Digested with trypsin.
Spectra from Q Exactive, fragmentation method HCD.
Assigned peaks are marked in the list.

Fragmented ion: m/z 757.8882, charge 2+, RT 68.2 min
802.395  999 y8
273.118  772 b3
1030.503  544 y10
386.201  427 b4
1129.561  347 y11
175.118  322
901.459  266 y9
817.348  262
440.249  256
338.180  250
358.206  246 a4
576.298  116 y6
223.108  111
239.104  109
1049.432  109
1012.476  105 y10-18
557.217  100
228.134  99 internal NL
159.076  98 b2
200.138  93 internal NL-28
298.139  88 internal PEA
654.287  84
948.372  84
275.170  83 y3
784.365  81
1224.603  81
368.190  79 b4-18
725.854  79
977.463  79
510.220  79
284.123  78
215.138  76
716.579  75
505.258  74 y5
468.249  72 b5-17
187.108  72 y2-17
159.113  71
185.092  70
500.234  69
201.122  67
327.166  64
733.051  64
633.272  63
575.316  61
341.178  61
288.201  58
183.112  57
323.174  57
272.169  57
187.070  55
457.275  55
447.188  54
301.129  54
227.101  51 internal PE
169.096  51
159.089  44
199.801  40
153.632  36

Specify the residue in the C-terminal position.
K, lysine.

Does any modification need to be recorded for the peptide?
No.

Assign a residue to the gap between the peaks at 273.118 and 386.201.
Gap 113.083: leucine or isoleucine (L/I), residue mass 113.084.

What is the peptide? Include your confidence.
TGNLVEVPEATEAGK
Estimated confidence: 0.99
Close rivals: n/a

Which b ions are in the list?
b2, b3 and b4.

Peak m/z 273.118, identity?
That peak, m/z 273.118, is b3: the first 3 residues (TGN), charge 1+.

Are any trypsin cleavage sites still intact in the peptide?
None.